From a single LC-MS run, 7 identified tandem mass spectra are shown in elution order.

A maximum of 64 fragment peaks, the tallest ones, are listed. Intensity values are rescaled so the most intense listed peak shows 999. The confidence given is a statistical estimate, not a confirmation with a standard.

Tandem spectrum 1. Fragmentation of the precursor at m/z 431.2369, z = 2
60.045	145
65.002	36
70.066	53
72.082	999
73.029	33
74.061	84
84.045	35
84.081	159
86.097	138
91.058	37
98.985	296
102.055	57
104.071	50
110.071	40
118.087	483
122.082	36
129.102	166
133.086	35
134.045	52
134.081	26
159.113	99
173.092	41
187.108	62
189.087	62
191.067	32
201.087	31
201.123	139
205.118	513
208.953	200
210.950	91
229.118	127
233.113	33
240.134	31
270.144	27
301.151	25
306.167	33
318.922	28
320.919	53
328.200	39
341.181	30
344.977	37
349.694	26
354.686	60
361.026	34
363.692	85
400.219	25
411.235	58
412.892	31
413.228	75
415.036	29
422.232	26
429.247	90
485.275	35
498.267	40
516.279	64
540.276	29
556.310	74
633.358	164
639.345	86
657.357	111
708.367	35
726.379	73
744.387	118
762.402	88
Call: VEKGAATSV
ID confidence: firm
Formula: C36H64N10O14
Precursor error: -1.3 ppm
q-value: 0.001
Protein's organism: Homo sapiens
Fragment annotation: 118.087 (y1+) | 205.118 (y2+) | 306.167 (y3+) | 633.358 (y7+) | 762.402 (y8+) | 229.118 (b2+) | 485.275 (b5+) | 556.310 (b6+) | 657.357 (b7+) | 744.387 (b8+) | 187.108 (y2-H2O+) | 270.144 (b6-NH3++) | 639.345 (b7-H2O+) | 726.379 (b8-H2O+) | 363.692 (b8-H2O++) | 201.123 (a2+) | 422.232 (prec-H2O++) | 173.092 (int AT) | 189.087 (int TS) | 301.151 (int GAAT) | 328.200 (int KGAA) | 60.045 (S immonium) | 72.082 (V immonium) | 74.061 (T immonium) | 84.045 (E-H2O immonium) | 84.081 (K-NH3 immonium) | 102.055 (E immonium)

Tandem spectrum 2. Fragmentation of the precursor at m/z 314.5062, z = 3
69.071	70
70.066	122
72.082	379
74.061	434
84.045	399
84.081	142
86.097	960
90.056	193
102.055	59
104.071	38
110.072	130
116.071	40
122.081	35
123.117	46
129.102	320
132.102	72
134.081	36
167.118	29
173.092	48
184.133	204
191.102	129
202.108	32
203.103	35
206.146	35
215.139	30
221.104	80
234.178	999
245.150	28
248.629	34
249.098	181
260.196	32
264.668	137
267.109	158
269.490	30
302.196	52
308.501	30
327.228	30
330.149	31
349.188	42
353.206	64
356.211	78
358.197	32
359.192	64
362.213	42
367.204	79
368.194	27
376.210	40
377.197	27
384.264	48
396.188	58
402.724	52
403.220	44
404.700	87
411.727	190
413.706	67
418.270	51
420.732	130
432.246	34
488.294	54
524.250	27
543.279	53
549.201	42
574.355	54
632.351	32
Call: TEHGVKVTA
ID confidence: firm
Formula: C40H68N12O14
Precursor error: -1.1 ppm
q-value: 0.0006
Protein's organism: Homo sapiens
Fragment annotation: 90.056 (y1+) | 191.102 (y2+) | 418.270 (y4+) | 574.355 (y6+) | 356.211 (y7++) | 420.732 (y8++) | 524.250 (b5+) | 376.210 (b7++) | 173.092 (y2-H2O+) | 411.727 (y8-H2O++) | 367.204 (b7-H2O++) | 74.061 (a1+) | 203.103 (a2+) | 308.501 (prec-H2O+++) | 384.264 (int GVKV) | 72.082 (V immonium) | 84.045 (E-H2O immonium) | 84.081 (K-NH3 immonium) | 102.055 (E immonium) | 110.072 (H immonium)

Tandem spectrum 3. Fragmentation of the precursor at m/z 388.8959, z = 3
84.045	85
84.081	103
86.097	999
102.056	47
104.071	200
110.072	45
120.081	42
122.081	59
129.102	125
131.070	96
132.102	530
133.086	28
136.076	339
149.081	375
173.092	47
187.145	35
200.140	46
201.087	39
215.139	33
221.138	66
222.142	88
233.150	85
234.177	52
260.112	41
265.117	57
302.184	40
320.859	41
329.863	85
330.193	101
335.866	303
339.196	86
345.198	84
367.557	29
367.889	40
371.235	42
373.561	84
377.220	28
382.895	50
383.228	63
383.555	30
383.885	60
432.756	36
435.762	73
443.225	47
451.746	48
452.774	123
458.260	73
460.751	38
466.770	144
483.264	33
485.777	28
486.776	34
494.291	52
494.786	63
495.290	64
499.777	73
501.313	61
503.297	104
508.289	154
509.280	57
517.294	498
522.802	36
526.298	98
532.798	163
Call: YERKKNLTL
ID confidence: good
Formula: C52H89N15O15
Precursor error: -0.3 ppm
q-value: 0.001
Protein's organism: Homo sapiens
Fragment annotation: 132.102 (y1+) | 233.150 (y2+) | 501.313 (y8++) | 466.770 (b7++) | 517.294 (b8++) | 215.139 (y2-H2O+) | 458.260 (b7-NH3++) | 508.289 (b8-H2O++) | 265.117 (a2+) | 382.895 (prec-H2O+++) | 84.045 (E-H2O immonium) | 84.081 (K-NH3 immonium) | 86.097 (L/I immonium) | 102.056 (E immonium) | 136.076 (Y immonium) | 383.228 (prec-H2O+++ isotope)

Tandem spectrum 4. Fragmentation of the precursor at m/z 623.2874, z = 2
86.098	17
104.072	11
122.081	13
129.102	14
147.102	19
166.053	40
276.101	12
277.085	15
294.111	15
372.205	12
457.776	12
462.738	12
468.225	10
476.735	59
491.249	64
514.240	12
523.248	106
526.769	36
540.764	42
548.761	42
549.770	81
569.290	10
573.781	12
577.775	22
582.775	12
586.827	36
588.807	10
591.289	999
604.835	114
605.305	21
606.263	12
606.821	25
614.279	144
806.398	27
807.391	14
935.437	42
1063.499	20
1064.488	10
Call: AERRFYEQM[Oxidation]
ID confidence: good
Formula: C53H80N16O17S
Precursor error: -0.4 ppm
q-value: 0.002
Fragment annotation: 166.053 (y1+) | 294.111 (y2+) | 523.248 (y7++) | 476.735 (b7++) | 540.764 (b8++) | 276.101 (y2-H2O+) | 277.085 (y2-NH3+) | 491.249 (y7-CH4SO++) | 514.240 (y7-H2O++) | 806.398 (b6-NH3+) | 935.437 (b7-NH3+) | 468.225 (b7-NH3++) | 1063.499 (b8-NH3+) | 591.289 (prec-CH4SO++) | 614.279 (prec-H2O++)

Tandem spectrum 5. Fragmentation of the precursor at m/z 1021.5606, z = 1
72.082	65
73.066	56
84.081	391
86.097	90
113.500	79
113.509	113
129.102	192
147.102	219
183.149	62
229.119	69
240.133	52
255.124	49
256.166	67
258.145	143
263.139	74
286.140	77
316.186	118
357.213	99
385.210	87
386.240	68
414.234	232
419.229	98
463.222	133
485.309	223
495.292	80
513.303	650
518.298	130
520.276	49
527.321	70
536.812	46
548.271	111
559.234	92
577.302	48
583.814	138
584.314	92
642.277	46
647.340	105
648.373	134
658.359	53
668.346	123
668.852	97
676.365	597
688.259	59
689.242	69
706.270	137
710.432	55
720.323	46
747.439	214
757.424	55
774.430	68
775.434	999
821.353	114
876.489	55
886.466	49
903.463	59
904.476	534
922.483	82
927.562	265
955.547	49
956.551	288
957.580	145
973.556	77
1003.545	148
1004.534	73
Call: KEGVVYVEV
ID confidence: firm
Formula: C47H76N10O15
Precursor error: +4.1 ppm
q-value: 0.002
Protein's organism: Homo sapiens
Fragment annotation: 258.145 (b2+) | 414.234 (b4+) | 513.303 (b5+) | 676.365 (b6+) | 775.434 (b7+) | 904.476 (b8+) | 229.119 (y2-H2O+) | 495.292 (b5-H2O+) | 658.359 (b6-H2O+) | 757.424 (b7-H2O+) | 886.466 (b8-H2O+) | 386.240 (a4+) | 485.309 (a5+) | 648.373 (a6+) | 747.439 (a7+) | 1003.545 (prec-H2O+) | 1004.534 (prec-NH3+) | 256.166 (int GVV) | 263.139 (int VY) | 286.140 (int EGV) | 385.210 (int EGVV) | 419.229 (int GVVY) | 72.082 (V immonium) | 84.081 (K-NH3 immonium)

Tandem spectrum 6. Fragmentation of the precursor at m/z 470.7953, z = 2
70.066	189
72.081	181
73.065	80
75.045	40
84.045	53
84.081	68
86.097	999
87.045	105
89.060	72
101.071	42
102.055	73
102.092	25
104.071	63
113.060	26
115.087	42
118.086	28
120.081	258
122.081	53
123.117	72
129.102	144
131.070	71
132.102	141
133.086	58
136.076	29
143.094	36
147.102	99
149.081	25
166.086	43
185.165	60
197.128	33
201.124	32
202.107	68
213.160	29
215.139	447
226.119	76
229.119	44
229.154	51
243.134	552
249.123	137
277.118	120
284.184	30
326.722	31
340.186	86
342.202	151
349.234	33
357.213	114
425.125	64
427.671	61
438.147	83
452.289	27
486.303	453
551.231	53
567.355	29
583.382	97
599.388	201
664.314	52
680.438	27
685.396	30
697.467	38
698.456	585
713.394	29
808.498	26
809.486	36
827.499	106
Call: LEVIPRTL
ID confidence: firm
Formula: C43H77N11O12
Precursor error: +0.8 ppm
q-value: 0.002
Protein's organism: Homo sapiens
Fragment annotation: 132.102 (y1+) | 486.303 (y4+) | 599.388 (y5+) | 698.456 (y6+) | 827.499 (y7+) | 243.134 (b2+) | 342.202 (b3+) | 809.486 (b7+) | 215.139 (a2+) | 185.165 (int VI-CO) | 201.124 (int EV-CO) | 213.160 (int VI) | 229.119 (int EV) | 70.066 (P immonium) | 72.081 (V immonium) | 84.045 (E-H2O immonium) | 86.097 (L/I immonium) | 102.055 (E immonium)

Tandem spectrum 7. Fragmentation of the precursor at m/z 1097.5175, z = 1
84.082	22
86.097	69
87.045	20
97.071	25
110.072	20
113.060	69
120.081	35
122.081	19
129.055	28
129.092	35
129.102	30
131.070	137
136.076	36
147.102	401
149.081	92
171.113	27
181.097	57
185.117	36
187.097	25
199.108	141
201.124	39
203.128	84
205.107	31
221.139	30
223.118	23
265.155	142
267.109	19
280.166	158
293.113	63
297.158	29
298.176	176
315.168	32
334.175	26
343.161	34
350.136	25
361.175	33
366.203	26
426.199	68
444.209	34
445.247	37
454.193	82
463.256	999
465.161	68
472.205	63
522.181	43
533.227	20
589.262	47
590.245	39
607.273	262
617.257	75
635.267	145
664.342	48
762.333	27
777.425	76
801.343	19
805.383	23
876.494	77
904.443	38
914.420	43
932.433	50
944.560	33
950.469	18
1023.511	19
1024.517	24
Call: YEGDGIPTVF
ID confidence: firm
Formula: C51H72N10O17
Precursor error: +2.3 ppm
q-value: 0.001
Protein's organism: Homo sapiens
Fragment annotation: 265.155 (y2+) | 366.203 (y3+) | 463.256 (y4+) | 293.113 (b2+) | 350.136 (b3+) | 465.161 (b4+) | 522.181 (b5+) | 635.267 (b6+) | 932.433 (b9+) | 445.247 (y4-H2O+) | 617.257 (b6-H2O+) | 914.420 (b9-H2O+) | 607.273 (a6+) | 904.443 (a9+) | 280.166 (int PTV-H2O) | 298.176 (int PTV) | 343.161 (int GDGI) | 86.097 (L/I immonium) | 120.081 (F immonium) | 136.076 (Y immonium)

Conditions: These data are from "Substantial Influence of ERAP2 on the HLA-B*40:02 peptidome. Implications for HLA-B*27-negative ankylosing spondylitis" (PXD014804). The sample under study is from Homo sapiens. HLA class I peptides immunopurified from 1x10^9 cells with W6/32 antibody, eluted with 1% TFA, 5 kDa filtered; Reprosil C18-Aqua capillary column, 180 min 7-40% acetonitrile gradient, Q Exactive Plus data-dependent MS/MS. These are peptides measured without any protease digest. Fragmentation type: HCD.